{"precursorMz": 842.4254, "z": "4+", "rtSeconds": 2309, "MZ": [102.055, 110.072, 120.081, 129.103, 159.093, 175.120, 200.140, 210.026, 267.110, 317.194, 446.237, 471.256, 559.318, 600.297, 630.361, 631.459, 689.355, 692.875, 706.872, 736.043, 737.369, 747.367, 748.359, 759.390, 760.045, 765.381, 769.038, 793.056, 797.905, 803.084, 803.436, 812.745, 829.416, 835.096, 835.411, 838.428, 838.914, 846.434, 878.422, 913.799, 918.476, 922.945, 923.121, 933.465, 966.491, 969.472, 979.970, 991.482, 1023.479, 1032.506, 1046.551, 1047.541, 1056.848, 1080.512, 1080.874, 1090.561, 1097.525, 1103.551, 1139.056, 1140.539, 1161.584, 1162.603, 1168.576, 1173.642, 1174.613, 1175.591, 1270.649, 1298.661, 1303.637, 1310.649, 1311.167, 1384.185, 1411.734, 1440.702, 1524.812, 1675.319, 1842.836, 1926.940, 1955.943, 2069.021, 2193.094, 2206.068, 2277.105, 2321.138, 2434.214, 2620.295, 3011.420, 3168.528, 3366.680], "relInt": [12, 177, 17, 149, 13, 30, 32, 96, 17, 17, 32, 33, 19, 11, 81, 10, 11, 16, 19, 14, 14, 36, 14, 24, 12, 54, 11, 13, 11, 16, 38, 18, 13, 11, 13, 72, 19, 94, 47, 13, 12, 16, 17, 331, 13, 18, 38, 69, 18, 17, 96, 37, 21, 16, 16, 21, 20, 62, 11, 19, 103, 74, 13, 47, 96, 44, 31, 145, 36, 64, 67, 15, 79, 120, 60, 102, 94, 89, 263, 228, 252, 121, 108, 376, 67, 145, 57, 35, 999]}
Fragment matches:
102.06 imm. E
110.07 imm. H
120.08 imm. F
159.09 imm. W
175.12 y1
200.14 b2
267.11 int EH
317.19 y3
446.24 y4
471.26 b5
559.32 y5
600.30 b6
630.36 y6
736.04 y19^3+
747.37 b7
759.39 y7
797.91 b15-17^2+
829.42 y8-17
846.43 y8
878.42 y15^2+
923.12 y24^3+
933.47 y9
969.47 y17-18^2+
991.48 b9
1032.51 b18^2+
1046.55 y10
1090.56 b10
1103.55 y19^2+
1139.06 y20^2+
1161.58 b11
1174.61 y11
1270.65 a12
1298.66 b12
1303.64 y12
1310.65 y23^2+
1384.19 y24^2+
1411.73 b13
1440.70 y13
1524.81 b14
1842.84 y16
1926.94 b17
1955.94 y17
2069.02 y18
2193.09 b19
2206.07 y19
2277.11 y20
2321.14 b20
2434.21 b21
2620.30 y23
3011.42 y26
3366.68 precursor
Ranking:
  KAGVDEFPFVAHLLSWEHEQISSEALEAAR (prob. 99%)
Mods: none; Error: +1.3 ppm; Backbone bonds with an ion: 24 of 29; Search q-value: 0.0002; Protein: Ribosomal protein L10, putative (ACA1_061530, L8GXX4); Taxon: Acanthamoeba castellanii; Stretches of unproven order: K1-A2, G3-V4, P8-F9, W16-E17

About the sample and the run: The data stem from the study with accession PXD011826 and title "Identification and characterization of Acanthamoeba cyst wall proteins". Origin (species): Acanthamoeba castellanii str. Neff. Recorded for this sample: strain: Neff; material: purified mature cyst walls. Enzyme used for proteolysis: trypsin.